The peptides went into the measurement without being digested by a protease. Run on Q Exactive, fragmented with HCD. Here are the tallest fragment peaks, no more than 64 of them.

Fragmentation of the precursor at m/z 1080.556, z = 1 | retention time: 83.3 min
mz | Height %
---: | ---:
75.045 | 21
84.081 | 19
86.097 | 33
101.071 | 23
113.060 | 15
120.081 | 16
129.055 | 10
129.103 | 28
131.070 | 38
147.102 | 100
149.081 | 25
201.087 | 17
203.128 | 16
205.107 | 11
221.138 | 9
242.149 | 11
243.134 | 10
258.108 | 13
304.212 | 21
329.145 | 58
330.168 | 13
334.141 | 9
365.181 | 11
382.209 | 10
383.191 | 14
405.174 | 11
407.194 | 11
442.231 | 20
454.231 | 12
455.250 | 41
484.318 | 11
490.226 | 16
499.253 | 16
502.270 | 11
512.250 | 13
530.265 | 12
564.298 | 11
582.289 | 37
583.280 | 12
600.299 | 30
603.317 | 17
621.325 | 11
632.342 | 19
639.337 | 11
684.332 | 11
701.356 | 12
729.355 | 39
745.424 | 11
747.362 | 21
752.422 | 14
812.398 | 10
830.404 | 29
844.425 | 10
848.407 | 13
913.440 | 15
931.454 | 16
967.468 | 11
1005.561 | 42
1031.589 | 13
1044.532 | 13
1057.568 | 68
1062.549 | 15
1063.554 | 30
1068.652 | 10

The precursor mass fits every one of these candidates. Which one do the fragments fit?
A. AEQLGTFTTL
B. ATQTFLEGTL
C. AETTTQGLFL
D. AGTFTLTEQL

Choose A, AEQLGTFTTL. Matched b and y ion counts: 8 for A, 1 for B, 1 for C and 0 for D.

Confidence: very high, 99%
Ions assigned:
639.337,y6
752.422,y7
201.087,b2
329.145,b3
442.231,b4
499.253,b5
600.299,b6
747.362,b7
564.298,y5-18
621.325,y6-18
582.289,b6-18
729.355,b7-18
830.404,b8-18
931.454,b9-18
1062.549,precursor-18
407.194,int. GTFT
86.097,Imm-L/I
101.071,Imm-Q
120.081,Imm-F